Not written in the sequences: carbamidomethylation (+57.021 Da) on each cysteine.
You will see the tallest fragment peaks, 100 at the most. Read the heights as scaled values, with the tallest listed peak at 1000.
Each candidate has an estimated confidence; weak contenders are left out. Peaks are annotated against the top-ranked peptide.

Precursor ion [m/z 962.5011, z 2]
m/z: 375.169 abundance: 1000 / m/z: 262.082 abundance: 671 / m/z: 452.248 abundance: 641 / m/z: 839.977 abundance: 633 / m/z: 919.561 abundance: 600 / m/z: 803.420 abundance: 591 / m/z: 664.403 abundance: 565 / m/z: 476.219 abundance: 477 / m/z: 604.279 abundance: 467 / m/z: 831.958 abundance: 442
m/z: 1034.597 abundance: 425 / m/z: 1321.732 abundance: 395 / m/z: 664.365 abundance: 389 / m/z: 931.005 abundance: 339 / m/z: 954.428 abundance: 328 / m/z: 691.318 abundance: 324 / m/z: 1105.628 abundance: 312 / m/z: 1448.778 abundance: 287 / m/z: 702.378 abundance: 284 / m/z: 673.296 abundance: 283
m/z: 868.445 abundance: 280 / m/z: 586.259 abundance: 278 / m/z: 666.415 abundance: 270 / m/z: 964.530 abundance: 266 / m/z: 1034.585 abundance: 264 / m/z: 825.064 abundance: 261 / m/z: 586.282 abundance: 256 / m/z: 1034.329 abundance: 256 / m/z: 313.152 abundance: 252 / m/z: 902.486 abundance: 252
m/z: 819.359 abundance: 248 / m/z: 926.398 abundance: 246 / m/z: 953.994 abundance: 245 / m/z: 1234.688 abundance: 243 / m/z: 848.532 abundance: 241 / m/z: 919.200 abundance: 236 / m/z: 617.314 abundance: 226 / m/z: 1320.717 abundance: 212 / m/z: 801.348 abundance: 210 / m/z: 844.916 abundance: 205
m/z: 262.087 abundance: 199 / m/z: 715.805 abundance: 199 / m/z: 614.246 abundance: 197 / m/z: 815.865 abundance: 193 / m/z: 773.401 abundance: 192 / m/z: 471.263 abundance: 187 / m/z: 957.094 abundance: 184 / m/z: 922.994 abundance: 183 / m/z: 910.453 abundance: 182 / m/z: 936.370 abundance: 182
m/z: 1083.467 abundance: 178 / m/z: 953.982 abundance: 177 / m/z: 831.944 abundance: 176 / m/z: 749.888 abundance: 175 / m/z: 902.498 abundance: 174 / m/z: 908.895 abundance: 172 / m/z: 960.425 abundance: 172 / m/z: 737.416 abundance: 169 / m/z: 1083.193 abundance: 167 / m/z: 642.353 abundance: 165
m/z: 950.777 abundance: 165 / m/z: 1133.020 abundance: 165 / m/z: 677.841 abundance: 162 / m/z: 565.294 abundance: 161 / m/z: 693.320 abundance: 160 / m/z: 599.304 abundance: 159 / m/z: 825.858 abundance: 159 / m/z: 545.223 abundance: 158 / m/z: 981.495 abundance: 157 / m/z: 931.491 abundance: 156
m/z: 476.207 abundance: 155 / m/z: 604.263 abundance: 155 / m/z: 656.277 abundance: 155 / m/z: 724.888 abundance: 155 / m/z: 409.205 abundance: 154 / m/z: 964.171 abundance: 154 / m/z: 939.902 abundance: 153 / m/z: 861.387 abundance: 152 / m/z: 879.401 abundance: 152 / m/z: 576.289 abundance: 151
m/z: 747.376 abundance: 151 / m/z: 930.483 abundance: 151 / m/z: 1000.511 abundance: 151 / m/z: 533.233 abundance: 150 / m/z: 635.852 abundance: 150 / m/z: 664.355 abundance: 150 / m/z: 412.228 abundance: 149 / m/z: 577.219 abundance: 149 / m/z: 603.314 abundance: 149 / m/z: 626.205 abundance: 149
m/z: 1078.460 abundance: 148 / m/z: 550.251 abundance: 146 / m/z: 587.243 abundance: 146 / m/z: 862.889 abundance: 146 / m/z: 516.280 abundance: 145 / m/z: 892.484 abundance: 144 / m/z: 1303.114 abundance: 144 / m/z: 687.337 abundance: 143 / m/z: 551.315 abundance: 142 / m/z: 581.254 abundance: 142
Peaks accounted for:
375.17 → b3
452.25 → y4
919.56 → y9
664.40 → y6
476.22 → b4
604.28 → b6
831.96 → y17^2
691.32 → b7
1105.63 → y11
1448.78 → y15
673.30 → b7-18
586.26 → b6-18
1034.59 → y10
819.36 → b8
848.53 → y8
1320.72 → y13
801.35 → b8-18
262.09 → b2
953.98 → precursor-17^2
724.89 → y15^2
533.23 → b5
587.24 → b6-17
551.32 → y5
Potential peptides:
- NM[Oxidation]ITGASQADAAILVFSAK - high, 99%
Modifications: oxidation on M2 | Formula: C83H138N22O28S | Precursor mass error: +5.4 ppm | Intensity explained: 32% | Backbone bonds with an ion: 13 of 18 | Protein match: Elongation factor 1-alpha (tuf, A0ABY6HQ50) | Precursor neutral mass: 1922.988 Da

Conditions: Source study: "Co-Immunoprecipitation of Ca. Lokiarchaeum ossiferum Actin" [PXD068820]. This one is from Candidatus Lokiarchaeum ossiferum. Recorded for this sample: material: formaldehyde-crosslinked cell lysate; treatment: anti-Lokiactin antibody pull-down; extract: immunoprecipitation, on-bead digest. Cleavage enzyme: trypsin. What were the spectra measured on? timsTOF HT.